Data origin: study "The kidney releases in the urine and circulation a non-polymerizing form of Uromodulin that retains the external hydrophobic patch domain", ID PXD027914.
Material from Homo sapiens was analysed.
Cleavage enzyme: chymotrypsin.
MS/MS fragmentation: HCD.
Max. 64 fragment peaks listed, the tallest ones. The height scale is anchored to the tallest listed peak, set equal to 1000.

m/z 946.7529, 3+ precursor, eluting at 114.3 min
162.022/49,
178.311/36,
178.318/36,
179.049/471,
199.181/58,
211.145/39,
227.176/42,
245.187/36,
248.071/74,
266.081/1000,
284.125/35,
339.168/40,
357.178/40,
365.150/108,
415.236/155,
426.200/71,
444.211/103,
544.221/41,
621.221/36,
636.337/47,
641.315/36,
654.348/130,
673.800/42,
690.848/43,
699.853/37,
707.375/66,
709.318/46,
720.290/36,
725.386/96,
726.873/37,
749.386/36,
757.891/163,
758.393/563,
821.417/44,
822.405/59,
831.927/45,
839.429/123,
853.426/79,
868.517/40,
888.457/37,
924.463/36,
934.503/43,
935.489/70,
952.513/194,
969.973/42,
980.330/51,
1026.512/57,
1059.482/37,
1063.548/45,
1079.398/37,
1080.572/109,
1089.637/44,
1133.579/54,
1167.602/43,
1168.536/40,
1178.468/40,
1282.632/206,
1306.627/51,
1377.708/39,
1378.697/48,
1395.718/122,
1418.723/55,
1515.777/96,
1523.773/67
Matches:
#1 TGPTSPIANIQSDIGASENSDGDM(ox)VVSC(cam), almost certain, 99%
Mods: oxidation on M24 and carbamidomethylation on C28
Elemental formula: C113H184N32O49S2
Calculated mass: 2837.2331 Da
Error: +1.3 ppm
Explained intensity: 59%
Cleavages seen: 14 of 27
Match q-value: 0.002
Neutral mass: 2837.237 Da
Stretches of unproven order: T1-T4, P6-I7, G15-A16, S17-V25
Matched peaks: y1 at 179.049 | int. PI at 211.145 | y2-H2O at 248.071 | y2 at 266.081 | b4-H2O at 339.168 | b4 at 357.178 | y3 at 365.150 | b5-H2O at 426.200 | b5 at 444.211 | b7-H2O at 636.337 | b7 at 654.348 | b8-H2O at 707.375 | b8 at 725.386 | b9-H2O at 821.417 | b9-NH3 at 822.405 | b9 at 839.429 | b10-H2O at 934.503 | b10-NH3 at 935.489 | b10 at 952.513 | b11-NH3 at 1063.548 | b11 at 1080.572 | b12 at 1167.602 | b13 at 1282.632 | b14-H2O at 1377.708 | b14-NH3 at 1378.697 | b14 at 1395.718 | b16 at 1523.773